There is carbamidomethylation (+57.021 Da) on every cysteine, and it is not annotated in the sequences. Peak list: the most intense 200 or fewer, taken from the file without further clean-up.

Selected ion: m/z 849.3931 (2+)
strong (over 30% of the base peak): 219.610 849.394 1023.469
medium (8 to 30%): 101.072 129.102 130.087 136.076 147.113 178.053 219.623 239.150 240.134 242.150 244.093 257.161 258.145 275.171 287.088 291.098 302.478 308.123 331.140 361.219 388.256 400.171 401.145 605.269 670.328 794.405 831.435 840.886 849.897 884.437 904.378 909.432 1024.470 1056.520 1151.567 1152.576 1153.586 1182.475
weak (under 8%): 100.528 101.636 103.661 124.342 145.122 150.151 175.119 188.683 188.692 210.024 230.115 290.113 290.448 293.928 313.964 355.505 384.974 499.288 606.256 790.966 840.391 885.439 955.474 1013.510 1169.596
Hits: {"(+27.99)-FDQQKNDYDQLQK": "80%"}
Measured neutral mass: 1696.772 Da
Fragment ions: 147.113 -> y1, 275.171 -> y2, 388.256 -> y3, 794.405 -> y6, 909.432 -> y7, 1023.469 -> y8, 1151.567 -> y9, 291.098 -> b2, 904.378 -> b7, 1182.475 -> b9, 129.102 -> y1-18, 130.087 -> y1-17, 257.161 -> y2-18, 258.145 -> y2-17, 499.288 -> y4-17, 401.145 -> b3-18, 840.391 -> prec-18^2, 840.886 -> prec-17^2, 849.394 -> prec^2, 101.072 -> imm. Q, 136.076 -> imm. Y, 849.897 -> prec^2 isotope, 1024.470 -> y8 isotope, 1152.576 -> y9 isotope, 1153.586 -> y9 2nd isotope

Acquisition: The material is from Homo sapiens. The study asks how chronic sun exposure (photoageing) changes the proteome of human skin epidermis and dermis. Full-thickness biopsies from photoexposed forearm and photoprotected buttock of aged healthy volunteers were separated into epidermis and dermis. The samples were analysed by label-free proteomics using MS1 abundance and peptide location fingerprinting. Conditions of this sample: material: skin epidermis. Protease used: trypsin. MS2 spectra: HCD, acquired on Q Exactive.